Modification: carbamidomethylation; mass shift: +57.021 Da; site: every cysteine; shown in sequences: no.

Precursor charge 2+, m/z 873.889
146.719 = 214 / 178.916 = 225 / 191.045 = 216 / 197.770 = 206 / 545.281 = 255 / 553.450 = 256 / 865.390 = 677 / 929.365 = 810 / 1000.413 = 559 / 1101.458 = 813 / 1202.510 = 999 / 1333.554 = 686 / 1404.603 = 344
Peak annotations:
- 929.365: y8
- 1000.413: y9 +A
- 1101.458: y10 +T
- 1202.510: y11 +T
- 1333.554: y12 +M
- 1404.603: y13 +A
- 545.281: b6
- 865.390: p-NH3^2
Top candidate: LGTAAMTTAGM[+15.9949]STDQM[+15.9949]K
Match probability: 0.90
Lower-ranked matches: -
Molecular formula: C68H119N19O28S3 | Theoretical neutral mass: 1745.7634 Da | Share of listed intensity explained: 82% | Organism: Ferrimicrobium acidiphilum | Measured neutral mass: 1745.763 Da | Order taken from the database: L1-A4, G10-K17

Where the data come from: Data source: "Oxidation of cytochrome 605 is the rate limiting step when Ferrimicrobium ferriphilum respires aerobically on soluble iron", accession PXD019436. The sample derives from Ferrimicrobium acidiphilum DSM 19497. Sample details: strain: DSM 19497; material: cells. Cleaved with trypsin. Instrument and fragmentation method: Orbitrap Fusion, HCD.